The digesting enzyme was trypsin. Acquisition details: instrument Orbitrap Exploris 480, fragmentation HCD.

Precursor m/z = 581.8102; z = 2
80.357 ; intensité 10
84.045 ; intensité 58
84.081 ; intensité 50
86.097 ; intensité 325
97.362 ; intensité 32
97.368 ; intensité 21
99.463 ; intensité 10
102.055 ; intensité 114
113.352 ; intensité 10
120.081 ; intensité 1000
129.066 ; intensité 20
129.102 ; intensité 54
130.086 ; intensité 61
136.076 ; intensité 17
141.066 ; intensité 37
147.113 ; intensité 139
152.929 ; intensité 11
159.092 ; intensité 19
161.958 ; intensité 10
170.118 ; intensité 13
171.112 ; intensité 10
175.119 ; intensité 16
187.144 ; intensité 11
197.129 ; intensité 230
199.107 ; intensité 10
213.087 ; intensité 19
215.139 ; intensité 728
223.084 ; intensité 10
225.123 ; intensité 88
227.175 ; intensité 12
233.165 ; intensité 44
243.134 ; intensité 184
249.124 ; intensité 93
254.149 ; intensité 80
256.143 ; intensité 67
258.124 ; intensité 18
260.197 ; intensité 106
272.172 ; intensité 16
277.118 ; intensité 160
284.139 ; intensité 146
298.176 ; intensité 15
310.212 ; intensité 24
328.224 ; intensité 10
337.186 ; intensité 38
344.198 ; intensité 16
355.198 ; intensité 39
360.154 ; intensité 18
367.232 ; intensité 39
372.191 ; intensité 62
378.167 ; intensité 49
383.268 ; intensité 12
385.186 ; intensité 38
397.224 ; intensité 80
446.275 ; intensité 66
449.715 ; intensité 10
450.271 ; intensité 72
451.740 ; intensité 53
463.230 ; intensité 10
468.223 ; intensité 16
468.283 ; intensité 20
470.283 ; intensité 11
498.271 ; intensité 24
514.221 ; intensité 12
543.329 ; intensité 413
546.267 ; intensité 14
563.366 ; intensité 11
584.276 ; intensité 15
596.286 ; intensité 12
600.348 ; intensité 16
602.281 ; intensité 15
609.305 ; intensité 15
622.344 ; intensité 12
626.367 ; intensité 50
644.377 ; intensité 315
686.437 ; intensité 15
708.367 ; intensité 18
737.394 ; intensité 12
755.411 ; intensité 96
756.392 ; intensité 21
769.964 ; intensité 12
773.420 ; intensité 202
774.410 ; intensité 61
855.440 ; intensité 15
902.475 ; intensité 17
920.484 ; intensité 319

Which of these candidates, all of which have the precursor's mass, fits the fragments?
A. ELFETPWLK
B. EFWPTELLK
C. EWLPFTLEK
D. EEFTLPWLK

A: ELFETPWLK. The counts of b and y ions that match are 8 for A, 3 for B, 1 for C and 5 for D.

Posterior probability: 99%
Peak labels:
- imm E-H2O, 84.045
- imm K-NH3, 84.081
- imm L/I, 86.097
- a1+, 102.055
- imm F, 120.081
- y1-H2O+, 129.102
- y1-NH3+, 130.086
- y1+, 147.113
- imm W, 159.092
- internal TP-CO, 171.112
- internal TP, 199.107
- a2+, 215.139
- b2-H2O+, 225.123
- b2+, 243.134
- internal FE-CO, 249.124
- internal PW-CO, 256.143
- y2+, 260.197
- internal FE, 277.118
- internal PW, 284.139
- internal FET-H2O, 360.154
- b3-H2O+, 372.191
- internal FET, 378.167
- internal TPW, 385.186
- internal PWL, 397.224
- y3+, 446.275
- y7-H2O++, 451.740
- internal TPWL, 498.271
- y4+, 543.329
- b5-H2O+, 602.281
- y5-H2O+, 626.367
- y5+, 644.377
- y6-H2O+, 755.411
- y6-NH3+, 756.392
- y6+, 773.420
- y7-H2O+, 902.475
- y7+, 920.484